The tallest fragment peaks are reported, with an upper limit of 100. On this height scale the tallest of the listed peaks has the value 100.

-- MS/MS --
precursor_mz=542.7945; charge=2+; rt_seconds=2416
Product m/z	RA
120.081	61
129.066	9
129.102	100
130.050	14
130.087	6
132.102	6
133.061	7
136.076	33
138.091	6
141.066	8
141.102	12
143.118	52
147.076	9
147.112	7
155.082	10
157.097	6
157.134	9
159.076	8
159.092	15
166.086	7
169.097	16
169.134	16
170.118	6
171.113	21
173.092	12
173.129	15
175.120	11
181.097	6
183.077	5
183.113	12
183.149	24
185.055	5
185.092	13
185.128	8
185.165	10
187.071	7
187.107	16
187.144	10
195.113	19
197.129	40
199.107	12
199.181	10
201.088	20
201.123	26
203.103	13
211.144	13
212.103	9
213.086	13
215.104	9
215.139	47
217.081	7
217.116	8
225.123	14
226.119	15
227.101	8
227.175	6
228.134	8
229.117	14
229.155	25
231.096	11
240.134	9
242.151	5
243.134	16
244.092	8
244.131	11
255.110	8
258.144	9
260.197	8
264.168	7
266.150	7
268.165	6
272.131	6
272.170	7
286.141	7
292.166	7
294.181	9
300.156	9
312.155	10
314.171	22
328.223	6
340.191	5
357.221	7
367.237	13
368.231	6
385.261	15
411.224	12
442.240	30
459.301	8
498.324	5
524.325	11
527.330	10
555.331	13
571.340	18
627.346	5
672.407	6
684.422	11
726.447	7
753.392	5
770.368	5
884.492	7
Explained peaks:
m/z 132.10: y1 +I
m/z 385.26: y3 +PR
m/z 571.34: y4 +W
m/z 684.42: y5 +L
m/z 884.49: y7 +AE
m/z 201.09: b2 +EA
m/z 368.23: y3-NH3
m/z 183.08: b2-H2O
m/z 173.09: a2
m/z 244.13: a3
m/z 159.09: imm(W)
Suggested sequence: EAAELWPRI (leaning)

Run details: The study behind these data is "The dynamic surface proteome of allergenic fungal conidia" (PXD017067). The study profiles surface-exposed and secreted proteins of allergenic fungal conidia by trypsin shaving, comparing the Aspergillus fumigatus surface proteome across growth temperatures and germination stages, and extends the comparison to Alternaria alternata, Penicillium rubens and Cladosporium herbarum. Recorded for this sample: organism: Alternaria alternata; material: resting conidia. Digestion: trypsin. Spectra were acquired on Q Exactive.